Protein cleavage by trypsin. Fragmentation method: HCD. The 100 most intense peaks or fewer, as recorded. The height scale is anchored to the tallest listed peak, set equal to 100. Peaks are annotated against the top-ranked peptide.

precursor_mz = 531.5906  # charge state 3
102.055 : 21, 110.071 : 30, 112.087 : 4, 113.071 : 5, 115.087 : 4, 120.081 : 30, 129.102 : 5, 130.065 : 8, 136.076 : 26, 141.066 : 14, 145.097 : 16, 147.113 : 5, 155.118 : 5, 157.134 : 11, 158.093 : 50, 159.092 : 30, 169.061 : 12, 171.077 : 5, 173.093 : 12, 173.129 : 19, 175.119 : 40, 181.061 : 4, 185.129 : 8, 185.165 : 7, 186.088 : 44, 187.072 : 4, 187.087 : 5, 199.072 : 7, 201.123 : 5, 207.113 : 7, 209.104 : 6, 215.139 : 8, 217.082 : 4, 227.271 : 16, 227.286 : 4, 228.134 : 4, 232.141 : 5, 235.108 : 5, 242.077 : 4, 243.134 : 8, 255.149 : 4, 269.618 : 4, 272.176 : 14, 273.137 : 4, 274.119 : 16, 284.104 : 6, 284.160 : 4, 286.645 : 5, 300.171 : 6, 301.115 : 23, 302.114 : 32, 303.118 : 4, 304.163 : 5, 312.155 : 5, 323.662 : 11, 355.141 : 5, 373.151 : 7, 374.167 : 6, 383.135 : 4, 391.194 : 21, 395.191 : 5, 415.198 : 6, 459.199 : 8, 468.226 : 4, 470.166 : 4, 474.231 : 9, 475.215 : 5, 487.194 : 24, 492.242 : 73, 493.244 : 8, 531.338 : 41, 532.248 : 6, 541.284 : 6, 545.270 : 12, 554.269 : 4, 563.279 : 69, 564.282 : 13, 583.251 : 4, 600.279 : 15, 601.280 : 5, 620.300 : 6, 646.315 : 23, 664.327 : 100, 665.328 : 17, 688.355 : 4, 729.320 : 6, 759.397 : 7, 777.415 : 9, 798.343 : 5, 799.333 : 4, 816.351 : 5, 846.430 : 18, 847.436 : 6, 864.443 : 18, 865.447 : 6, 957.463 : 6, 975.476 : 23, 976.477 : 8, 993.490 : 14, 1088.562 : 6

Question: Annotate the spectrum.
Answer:
- y1, 175.119
- y2, 304.163
- y3, 391.194
- y4, 492.242
- y5, 563.279
- y6, 664.327
- y7, 777.415
- y8, 864.443
- y9, 993.490
- b2, 186.088
- b3, 301.115
- b4, 487.194
- b5, 600.279
- b6, 729.320
- b7, 816.351
- y3-NH3, 374.167
- y4-H2O, 474.231
- y4-NH3, 475.215
- y5-H2O, 545.270
- y5-H2O 2+, 273.137
- y6-H2O, 646.315
- y6-H2O 2+, 323.662
- y7-H2O, 759.397
- y8-H2O, 846.430
- y9-H2O, 975.476
- y10-H2O, 1088.562
- b2-NH3, 169.061
- b4-NH3, 470.166
- b5-NH3, 583.251
- b7-H2O, 798.343
- b7-NH3, 799.333
- a2, 158.093
- a4, 459.199
- internal TA-CO, 145.097
- internal TA, 173.093
- internal SL-CO, 173.129
- internal AD, 187.072
- internal ES-H2O, 199.072
- internal SL, 201.123
- internal LT, 215.139
- internal ES, 217.082
- internal IE, 243.134
- internal WI-CO, 272.176
- internal DW-CO, 274.119
- internal WI, 300.171
- internal DW, 302.114
- internal ADW, 373.151
- internal DWI, 415.198
- imm. E, 102.055
- imm. R-NH3, 112.087
- imm. W, 159.092
- internal DW iso1, 303.118
- y4 iso1, 493.244
- y5 iso1, 564.282
- b5 iso1, 601.280
- y6 iso1, 665.328
- y8-H2O iso1, 847.436
- y8 iso1, 865.447
- y9-H2O iso1, 976.477

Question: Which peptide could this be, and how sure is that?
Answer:
1. NADWIESLTATSER, high, 99%

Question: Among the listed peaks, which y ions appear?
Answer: y1, y2, y3, y4, y5, y6, y7, y8 and y9.

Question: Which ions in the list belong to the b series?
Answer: b2, b3, b4, b5, b6 and b7.

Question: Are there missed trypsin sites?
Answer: It has none.

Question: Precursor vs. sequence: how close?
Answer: With a calculated m/z of 531.5899, the error comes to +1.4 ppm.